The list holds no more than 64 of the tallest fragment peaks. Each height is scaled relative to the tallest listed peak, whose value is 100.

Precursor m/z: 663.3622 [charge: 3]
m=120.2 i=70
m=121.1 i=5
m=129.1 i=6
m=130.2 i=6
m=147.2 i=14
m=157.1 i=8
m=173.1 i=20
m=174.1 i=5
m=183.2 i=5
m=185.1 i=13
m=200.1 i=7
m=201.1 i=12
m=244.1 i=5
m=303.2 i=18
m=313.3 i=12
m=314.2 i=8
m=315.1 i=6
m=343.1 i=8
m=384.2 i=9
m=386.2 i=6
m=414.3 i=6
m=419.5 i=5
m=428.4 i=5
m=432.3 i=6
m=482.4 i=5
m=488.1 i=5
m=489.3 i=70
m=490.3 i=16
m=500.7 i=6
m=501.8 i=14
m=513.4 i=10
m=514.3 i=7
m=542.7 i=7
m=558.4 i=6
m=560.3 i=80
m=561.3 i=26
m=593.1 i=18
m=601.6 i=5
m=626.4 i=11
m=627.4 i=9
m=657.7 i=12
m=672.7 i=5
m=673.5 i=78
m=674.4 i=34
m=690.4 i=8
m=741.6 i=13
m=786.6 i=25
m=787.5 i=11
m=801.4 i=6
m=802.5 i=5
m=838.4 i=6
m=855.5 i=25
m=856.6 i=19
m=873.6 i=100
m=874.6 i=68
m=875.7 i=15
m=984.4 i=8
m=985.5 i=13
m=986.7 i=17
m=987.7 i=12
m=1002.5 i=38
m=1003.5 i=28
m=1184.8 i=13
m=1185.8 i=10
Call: LAQAELDNFISILAGEGVK - 99%
Modified residues: none; Chemical formula: C89H146N22O29; Monoisotopic mass: 1987.0626 Da; Error: +1.1 ppm; Backbone bonds with an ion: 15 of 18; Protein match: Amidinotransferase (gatm, A0A1S1P0T0); Observed mass: 1987.065 Da; Order taken from the database: L1-A2, D7-N8, G17-V18
Matched peaks: 120.2 Imm-F, 129.1 y(1)-H2O+, 130.2 y(1)-NH3+, 147.2 y(1)+, 185.1 b(2)+, 303.2 y(3)+, 313.3 b(3)+, 384.2 b(4)+, 414.3 y(4)-H2O+, 432.3 y(4)+, 489.3 y(5)+, 490.3 y(5)+ iso1, 501.8 b(9)++, 513.4 b(5)+, 560.3 y(6)+, 561.3 y(6)+ iso1, 593.1 b(11)-H2O++, 626.4 b(6)+, 657.7 p-H2O+++, 673.5 y(7)+, 674.4 y(7)+ iso1, 741.6 b(7)+ or b(14)-H2O++, 786.6 y(8)+, 787.5 y(8)+ iso1, 855.5 b(8)+, 873.6 y(9)+, 874.6 y(9)+ iso1, 985.5 b(9)-NH3+, 986.7 y(10)+, 987.7 y(10)+ iso1, 1002.5 b(9)+, 1003.5 b(9)+ iso1, 1184.8 b(11)-H2O+, 1185.8 b(11)-H2O+ iso1

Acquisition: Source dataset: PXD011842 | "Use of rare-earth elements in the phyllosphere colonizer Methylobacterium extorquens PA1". Organism of origin: Methylorubrum extorquens PA1. Sample conditions: strain: PA1; material: bacterial cells. Proteins were digested with trypsin. Instrument = Orbitrap Fusion; fragmentation = HCD. Fragment masses are of low resolution, good to about 0.5 m/z.